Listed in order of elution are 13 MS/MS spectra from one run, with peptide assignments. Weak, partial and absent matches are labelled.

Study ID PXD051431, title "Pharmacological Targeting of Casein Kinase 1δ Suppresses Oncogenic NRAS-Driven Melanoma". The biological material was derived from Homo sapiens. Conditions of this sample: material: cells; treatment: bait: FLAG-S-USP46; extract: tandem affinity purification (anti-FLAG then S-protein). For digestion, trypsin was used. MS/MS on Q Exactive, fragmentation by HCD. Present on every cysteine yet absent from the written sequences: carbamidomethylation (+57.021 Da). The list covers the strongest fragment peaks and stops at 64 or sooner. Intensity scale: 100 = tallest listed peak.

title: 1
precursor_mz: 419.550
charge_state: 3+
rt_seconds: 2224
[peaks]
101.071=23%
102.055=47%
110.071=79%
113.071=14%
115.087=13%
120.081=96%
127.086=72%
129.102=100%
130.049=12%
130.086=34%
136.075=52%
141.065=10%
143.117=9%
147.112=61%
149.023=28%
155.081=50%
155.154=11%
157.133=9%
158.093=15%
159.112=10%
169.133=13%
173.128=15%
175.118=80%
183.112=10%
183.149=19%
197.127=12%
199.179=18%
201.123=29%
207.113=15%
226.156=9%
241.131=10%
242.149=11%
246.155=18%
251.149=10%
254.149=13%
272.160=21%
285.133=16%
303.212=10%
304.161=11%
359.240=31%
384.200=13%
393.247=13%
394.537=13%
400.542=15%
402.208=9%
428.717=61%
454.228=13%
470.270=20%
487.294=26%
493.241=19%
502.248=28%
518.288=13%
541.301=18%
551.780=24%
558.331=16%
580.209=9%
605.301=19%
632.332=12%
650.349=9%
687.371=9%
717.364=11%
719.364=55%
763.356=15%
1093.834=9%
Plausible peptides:
* GPVFHSNTLER: 99%
Peak assignments: {"imm E": 102.055, "imm H": 110.071, "imm F": 120.081, "a2": 127.086, "b2": 155.081, "y1-17": 158.093, "int PV-28": 169.133, "y1": 175.118, "int PV": 197.127, "a3": 226.156, "b3": 254.149, "int FH": 285.133, "y2": 304.161, "int VFH": 384.200, "y10(3+)": 400.542, "y7(2+)": 428.717, "y8-18(2+)": 493.241, "y8(2+)": 502.248, "y4": 518.288, "y9(2+)": 551.780, "y5": 632.332, "y6": 719.364}

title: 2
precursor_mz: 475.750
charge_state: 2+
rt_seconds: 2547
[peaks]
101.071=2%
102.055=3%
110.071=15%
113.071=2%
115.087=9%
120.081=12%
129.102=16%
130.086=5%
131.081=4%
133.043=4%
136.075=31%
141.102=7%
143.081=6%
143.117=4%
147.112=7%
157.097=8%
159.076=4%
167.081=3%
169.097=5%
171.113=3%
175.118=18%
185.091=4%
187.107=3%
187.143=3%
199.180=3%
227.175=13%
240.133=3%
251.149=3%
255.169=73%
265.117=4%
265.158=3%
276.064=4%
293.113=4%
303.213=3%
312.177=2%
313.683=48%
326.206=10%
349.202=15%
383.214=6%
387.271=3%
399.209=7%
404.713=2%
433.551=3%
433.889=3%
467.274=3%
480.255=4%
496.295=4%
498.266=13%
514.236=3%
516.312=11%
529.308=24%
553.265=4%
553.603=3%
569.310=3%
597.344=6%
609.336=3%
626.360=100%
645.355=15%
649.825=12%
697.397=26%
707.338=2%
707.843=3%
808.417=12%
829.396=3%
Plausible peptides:
* AAYEEVIR: 80%
* something unlisted: 20%
Peak assignments: {"imm E": 102.055, "a2": 115.087, "imm Y": 136.075, "b2": 143.081, "y1": 175.118, "y3": 387.271, "y6(2+)": 404.713, "y4": 516.312, "y5": 645.355, "y6": 808.417}

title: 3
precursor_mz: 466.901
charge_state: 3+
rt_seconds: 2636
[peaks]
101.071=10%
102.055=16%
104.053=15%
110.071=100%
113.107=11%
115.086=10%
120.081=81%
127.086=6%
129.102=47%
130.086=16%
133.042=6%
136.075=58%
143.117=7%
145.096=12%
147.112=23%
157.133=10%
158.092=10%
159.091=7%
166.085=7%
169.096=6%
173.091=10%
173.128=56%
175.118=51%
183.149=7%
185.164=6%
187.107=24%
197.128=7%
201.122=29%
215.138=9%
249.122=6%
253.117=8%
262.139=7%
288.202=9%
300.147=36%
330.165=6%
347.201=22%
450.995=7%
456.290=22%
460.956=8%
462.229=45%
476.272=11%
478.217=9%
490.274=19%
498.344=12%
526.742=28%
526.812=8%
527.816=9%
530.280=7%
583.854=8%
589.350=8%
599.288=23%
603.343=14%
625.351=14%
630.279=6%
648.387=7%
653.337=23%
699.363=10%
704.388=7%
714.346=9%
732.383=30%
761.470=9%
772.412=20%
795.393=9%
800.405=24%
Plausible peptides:
* RLYGYFHDATR: 99%
Peak assignments: {"imm H": 110.071, "imm F": 120.081, "b2-17(2+)": 127.086, "imm Y": 136.075, "int AT-28": 145.096, "y1-17": 158.092, "int AT": 173.091, "y1": 175.118, "y5(2+)": 300.147, "y3": 347.201, "y4": 462.229, "b4": 490.274, "y5": 599.288, "b5": 653.337, "a6": 772.412, "b6": 800.405}

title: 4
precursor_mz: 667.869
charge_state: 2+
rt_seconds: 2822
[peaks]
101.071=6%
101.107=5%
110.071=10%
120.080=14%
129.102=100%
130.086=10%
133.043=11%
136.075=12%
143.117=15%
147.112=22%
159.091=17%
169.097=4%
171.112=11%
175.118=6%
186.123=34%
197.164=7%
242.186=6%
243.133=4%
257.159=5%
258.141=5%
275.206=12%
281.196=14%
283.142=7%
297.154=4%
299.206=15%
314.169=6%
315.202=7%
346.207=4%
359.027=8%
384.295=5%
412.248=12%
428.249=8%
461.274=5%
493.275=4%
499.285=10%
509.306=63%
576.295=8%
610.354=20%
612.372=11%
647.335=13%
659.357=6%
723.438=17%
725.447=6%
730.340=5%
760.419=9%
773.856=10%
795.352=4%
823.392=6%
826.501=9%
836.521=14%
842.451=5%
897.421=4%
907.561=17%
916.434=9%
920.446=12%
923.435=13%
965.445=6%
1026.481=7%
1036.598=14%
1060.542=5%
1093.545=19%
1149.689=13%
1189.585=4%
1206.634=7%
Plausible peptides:
* KATLETPTFAQK: 80%
* something unlisted: 20%
Peak assignments: {"imm Q": 101.071, "a1": 101.107, "imm F": 120.080, "y1-18": 129.102, "y1-17": 130.086, "y1": 147.112, "y2-18": 257.159, "y2-17": 258.141, "b6-17(2+)": 314.169, "y3": 346.207, "y4": 493.275, "prec-17(2+)": 659.357, "b8": 842.451, "y11": 1206.634}

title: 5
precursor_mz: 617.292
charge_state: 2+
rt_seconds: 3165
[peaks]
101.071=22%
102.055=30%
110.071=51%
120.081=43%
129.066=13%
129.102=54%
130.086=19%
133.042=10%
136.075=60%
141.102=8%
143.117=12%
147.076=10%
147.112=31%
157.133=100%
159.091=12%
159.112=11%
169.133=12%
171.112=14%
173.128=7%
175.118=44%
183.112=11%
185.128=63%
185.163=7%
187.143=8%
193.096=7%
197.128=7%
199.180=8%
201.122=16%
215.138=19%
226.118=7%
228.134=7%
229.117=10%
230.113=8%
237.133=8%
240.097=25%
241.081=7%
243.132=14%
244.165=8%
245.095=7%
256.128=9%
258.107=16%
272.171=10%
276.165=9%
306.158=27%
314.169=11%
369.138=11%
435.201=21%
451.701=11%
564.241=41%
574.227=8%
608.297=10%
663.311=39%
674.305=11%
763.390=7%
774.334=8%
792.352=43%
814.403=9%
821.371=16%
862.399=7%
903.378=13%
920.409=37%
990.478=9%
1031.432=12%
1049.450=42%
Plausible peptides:
* ALEQQ[Deamidated]VEEMR: 99%
Peak assignments: {"imm Q": 101.071, "imm E": 102.055, "a2": 157.133, "y1": 175.118, "b2": 185.128, "int Q[Deamidated]V-28": 201.122, "int LE-28": 215.138, "int Q[Deamidated]V": 229.117, "int EQ-28": 230.113, "int EQ-18": 240.097, "int LE": 243.132, "int EQ": 258.107, "y2": 306.158, "b3": 314.169, "y3": 435.201, "y7-18(2+)": 451.701, "y4": 564.241, "y5": 663.311, "y6-18": 774.334, "y6": 792.352, "y7-17": 903.378, "y7": 920.409, "y8-18": 1031.432, "y8": 1049.450}

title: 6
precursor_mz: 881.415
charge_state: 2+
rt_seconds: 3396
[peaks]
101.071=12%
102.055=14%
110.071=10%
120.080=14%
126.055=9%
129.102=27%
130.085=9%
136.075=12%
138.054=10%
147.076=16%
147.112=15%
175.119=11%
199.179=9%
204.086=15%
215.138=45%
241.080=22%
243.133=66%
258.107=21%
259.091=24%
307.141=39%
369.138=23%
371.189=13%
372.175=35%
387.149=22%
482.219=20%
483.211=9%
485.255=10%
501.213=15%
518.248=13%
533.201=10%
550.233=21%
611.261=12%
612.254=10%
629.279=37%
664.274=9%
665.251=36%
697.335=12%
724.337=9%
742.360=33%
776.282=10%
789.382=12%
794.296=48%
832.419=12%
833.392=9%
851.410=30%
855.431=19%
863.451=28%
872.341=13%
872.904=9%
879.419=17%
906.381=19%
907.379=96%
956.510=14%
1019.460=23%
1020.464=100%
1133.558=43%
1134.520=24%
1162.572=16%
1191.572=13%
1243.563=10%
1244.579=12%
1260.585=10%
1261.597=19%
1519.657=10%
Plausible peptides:
* LEEEQIILEDQN[Deamidated]CK: 90%
* LEEEQIILEDQ[Deamidated]NCK: 5%
The fragments leave the site open.
Peak assignments for the first candidate: {"imm Q": 101.071, "imm E": 102.055, "y1-18": 129.102, "y1-17": 130.085, "y1": 147.112, "a2": 215.138, "int EE-18": 241.080, "b2": 243.133, "int EQ": 258.107, "int EE": 259.091, "y2": 307.141, "int EEQ-18": 369.138, "int EQI": 371.189, "b3": 372.175, "int EEQ": 387.149, "b4-18": 483.211, "b4": 501.213, "y4-17": 533.201, "y4": 550.233, "b5-18": 611.261, "b5-17": 612.254, "b5": 629.279, "y5": 665.251, "b6-18": 724.337, "b6": 742.360, "y6-18": 776.282, "y6": 794.296, "b7": 855.431, "prec-17(2+)": 872.904, "y7": 907.379, "y8": 1020.464, "y9": 1133.558, "y10-17": 1244.579, "y10": 1261.597}

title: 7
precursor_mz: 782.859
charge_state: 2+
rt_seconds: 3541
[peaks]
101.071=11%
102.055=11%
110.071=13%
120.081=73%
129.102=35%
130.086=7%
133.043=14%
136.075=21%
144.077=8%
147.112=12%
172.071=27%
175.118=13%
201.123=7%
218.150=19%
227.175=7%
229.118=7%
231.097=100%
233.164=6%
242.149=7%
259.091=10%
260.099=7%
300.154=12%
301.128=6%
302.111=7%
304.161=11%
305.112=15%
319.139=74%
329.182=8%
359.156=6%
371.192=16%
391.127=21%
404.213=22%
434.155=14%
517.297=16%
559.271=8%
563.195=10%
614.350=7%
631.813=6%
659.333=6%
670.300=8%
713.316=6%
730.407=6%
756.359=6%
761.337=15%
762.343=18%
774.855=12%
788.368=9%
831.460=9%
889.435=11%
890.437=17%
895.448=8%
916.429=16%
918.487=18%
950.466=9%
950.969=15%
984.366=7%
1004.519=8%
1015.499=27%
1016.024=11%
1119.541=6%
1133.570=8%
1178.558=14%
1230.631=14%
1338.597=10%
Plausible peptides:
* [Formyl]-FEEEIKAEQEER: 70%
* something unlisted: 30%
Peak assignments: {"imm Q": 101.071, "imm E": 102.055, "imm F": 120.081, "y1": 175.118, "y2": 304.161, "b2": 305.112, "b3": 434.155, "b4": 563.195, "y6": 761.337, "y7": 889.435}

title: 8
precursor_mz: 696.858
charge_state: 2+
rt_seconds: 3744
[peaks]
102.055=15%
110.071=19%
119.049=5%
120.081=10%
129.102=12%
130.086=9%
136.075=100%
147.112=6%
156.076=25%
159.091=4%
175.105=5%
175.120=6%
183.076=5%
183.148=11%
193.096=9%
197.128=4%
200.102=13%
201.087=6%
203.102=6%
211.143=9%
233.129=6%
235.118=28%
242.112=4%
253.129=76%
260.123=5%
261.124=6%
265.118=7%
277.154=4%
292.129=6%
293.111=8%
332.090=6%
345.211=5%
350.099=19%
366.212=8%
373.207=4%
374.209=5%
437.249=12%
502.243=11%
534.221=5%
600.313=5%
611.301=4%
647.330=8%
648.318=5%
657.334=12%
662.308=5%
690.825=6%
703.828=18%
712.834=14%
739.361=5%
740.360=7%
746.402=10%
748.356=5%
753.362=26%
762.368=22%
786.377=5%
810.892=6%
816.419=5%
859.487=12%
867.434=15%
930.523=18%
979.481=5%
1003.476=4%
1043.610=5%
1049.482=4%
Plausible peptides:
* N[Deamidated]SM[Oxidation]IALVDNLASK: 90%
Peak assignments: {"y1-18": 129.102, "y1-17": 130.086, "y1": 147.112, "b3-18": 332.090, "b3": 350.099, "b5": 534.221, "y6": 647.330, "y7": 746.402, "y8": 859.487, "y9": 930.523, "y10": 1043.610}

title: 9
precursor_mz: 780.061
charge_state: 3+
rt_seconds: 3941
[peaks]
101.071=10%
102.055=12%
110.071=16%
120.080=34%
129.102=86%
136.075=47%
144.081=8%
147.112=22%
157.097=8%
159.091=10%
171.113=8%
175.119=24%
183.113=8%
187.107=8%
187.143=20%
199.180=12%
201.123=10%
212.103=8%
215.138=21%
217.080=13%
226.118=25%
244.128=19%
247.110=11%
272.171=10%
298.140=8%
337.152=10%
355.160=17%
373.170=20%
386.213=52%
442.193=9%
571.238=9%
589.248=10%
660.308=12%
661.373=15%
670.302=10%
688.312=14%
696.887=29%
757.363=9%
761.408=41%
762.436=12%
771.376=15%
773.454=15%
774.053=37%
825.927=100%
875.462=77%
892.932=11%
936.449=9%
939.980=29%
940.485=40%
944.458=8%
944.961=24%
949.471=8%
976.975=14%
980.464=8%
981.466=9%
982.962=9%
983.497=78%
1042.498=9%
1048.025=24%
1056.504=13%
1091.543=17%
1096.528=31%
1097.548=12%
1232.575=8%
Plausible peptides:
* K[Formyl]SESEVEEAAAIIAQRPDNPR: 50%
* [Formyl]-KSESEVEEAAAIIAQRPDNPR: 40%
The fragments leave the site open.
Peak assignments for the first candidate: {"imm Q": 101.071, "imm E": 102.055, "a1": 129.102, "y1": 175.119, "int NP": 212.103, "int SE": 217.080, "b2-18": 226.118, "b2": 244.128, "y2": 272.171, "b3-18": 355.160, "b3": 373.170, "y3": 386.213, "b4-18": 442.193, "b5-18": 571.238, "b5": 589.248, "y12(2+)": 661.373, "b6-18": 670.302, "b6": 688.312, "y13(2+)": 696.887, "y14(2+)": 761.408, "prec-18(3+)": 774.053, "y15(2+)": 825.927, "y16(2+)": 875.462, "y17(2+)": 939.980, "y17(2+) isotope": 940.485, "b18(2+)": 976.975, "y18(2+)": 983.497, "y19(2+)": 1048.025, "y20(2+)": 1091.543}

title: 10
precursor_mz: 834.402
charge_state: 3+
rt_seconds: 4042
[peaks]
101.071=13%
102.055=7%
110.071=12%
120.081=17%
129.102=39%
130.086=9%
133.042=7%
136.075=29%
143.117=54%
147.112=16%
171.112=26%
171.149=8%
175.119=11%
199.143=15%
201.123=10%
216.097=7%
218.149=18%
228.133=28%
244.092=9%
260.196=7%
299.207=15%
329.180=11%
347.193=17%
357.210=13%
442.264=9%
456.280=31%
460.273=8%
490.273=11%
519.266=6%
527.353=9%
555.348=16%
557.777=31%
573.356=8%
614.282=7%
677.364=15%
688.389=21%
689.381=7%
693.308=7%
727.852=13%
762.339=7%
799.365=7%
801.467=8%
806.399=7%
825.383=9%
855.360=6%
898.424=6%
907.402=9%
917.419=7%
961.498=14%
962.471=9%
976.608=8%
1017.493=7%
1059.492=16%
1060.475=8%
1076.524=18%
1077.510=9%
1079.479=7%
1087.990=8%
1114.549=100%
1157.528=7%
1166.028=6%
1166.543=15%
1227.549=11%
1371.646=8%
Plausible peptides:
* GLGVNEVHYVDNQDCIDLIEAK: 99%
Peak assignments: {"imm Q": 101.071, "imm E": 102.055, "imm H": 110.071, "y1-18": 129.102, "y1-17": 130.086, "imm C(cam)": 133.042, "imm Y": 136.075, "a2": 143.117, "y1": 147.112, "b2": 171.112, "y2-17": 201.123, "int NE-28": 216.097, "y2": 218.149, "b3": 228.133, "int NE": 244.092, "y3-18": 329.180, "y3": 347.193, "y4-18": 442.264, "y4": 460.273, "y5-18": 555.348, "y5": 573.356, "y6": 688.389, "b14-17(2+)": 762.339, "y7": 801.467, "b16(2+)": 907.402, "y8": 961.498, "y9-17": 1059.492, "y9": 1076.524, "y18-17(2+)": 1079.479, "y18(2+)": 1087.990, "y20-17(2+)": 1157.528, "y20(2+)": 1166.028, "b11-17": 1166.543}

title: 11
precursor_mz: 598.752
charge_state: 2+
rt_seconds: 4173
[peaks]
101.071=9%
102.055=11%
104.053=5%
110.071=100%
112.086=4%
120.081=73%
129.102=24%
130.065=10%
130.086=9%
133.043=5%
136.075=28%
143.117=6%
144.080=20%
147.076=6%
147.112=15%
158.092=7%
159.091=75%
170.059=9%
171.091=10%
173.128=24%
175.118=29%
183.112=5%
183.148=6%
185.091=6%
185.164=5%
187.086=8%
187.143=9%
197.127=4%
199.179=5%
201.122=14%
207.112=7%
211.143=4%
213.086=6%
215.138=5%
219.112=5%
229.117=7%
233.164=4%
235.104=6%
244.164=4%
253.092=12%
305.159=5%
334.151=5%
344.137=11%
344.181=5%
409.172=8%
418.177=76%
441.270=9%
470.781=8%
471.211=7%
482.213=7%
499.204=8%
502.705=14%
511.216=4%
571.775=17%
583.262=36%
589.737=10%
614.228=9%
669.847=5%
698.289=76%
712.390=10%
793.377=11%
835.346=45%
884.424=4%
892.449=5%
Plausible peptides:
* [Formyl]-FWHDTCFR: 85%
* something unlisted: 15%
Peak assignments: {"imm H": 110.071, "imm R-17": 112.086, "imm F": 120.081, "imm C(cam)": 133.043, "y1-17": 158.092, "imm W": 159.091, "y1": 175.118, "int HD": 253.092, "y2-17": 305.159, "a2": 334.151, "b2-18": 344.137, "y6-18(2+)": 409.172, "y6(2+)": 418.177, "a3": 471.211, "y3": 482.213, "b3": 499.204, "y7-17(2+)": 502.705, "y7(2+)": 511.216, "y4": 583.262, "prec-18(2+)": 589.737, "b4": 614.228, "y5": 698.289, "y6": 835.346}

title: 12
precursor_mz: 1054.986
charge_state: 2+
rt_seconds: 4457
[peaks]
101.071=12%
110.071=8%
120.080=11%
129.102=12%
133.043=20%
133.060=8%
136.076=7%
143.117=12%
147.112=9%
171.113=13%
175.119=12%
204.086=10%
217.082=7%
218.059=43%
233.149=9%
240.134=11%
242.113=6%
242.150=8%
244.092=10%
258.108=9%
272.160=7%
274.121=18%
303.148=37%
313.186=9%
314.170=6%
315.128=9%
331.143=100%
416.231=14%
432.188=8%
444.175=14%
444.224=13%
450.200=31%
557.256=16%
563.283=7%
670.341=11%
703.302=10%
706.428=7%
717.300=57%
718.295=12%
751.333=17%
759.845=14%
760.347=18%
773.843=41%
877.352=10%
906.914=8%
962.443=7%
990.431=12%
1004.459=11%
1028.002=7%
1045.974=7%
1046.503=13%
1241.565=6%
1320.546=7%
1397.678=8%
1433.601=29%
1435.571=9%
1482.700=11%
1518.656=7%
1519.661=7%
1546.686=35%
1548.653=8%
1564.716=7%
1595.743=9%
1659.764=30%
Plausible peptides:
* ADQELLM[Oxidation]YSHDNIICGIT: 90%
Peak assignments: {"imm Q": 101.071, "imm H": 110.071, "imm C(cam)": 133.043, "imm Y": 136.076, "y2": 233.149, "y3-18": 272.160, "b3": 315.128, "int ICG": 331.143, "y4-18": 432.188, "b4": 444.175, "int IICG": 444.224, "y4": 450.200, "b5": 557.256, "y5": 563.283, "b6": 670.341, "b12(2+)": 717.300, "b13(2+)": 773.843, "prec-18(2+)": 1045.974, "b12": 1433.601, "b13": 1546.686, "b14": 1659.764}

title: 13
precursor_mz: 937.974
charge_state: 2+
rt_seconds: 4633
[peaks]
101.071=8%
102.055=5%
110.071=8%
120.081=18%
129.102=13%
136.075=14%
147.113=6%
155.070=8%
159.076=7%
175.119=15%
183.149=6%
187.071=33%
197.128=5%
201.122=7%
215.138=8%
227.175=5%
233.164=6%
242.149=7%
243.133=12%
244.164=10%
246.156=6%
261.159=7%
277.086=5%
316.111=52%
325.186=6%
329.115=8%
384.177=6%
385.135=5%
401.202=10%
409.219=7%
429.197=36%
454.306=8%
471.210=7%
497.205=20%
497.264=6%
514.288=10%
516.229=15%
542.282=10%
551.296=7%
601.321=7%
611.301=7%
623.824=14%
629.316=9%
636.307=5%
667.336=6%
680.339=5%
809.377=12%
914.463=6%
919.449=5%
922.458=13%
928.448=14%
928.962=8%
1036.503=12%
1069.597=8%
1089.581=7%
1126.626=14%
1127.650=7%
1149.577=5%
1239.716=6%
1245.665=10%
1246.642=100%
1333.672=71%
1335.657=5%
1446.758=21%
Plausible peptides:
* GEELLSPLNLEQ[Deamidated]AAYAR: 99%
Peak assignments: {"imm E": 102.055, "imm Y": 136.075, "a2": 159.076, "y1": 175.119, "b2": 187.071, "int LS": 201.122, "int EL-28": 215.138, "int LL": 227.175, "int EL": 243.133, "y2": 246.156, "b3": 316.111, "int PLN": 325.186, "a4": 401.202, "y3": 409.219, "b4": 429.197, "a5": 514.288, "b5": 542.282, "y5": 551.296, "a6": 601.321, "b6-18": 611.301, "y11(2+)": 623.824, "b6": 629.316, "y12(2+)": 667.336, "y6": 680.339, "y7": 809.377, "y8": 922.458, "prec-18(2+)": 928.962, "y9": 1036.503, "y10": 1149.577, "y11": 1246.642, "y12": 1333.672, "y13": 1446.758}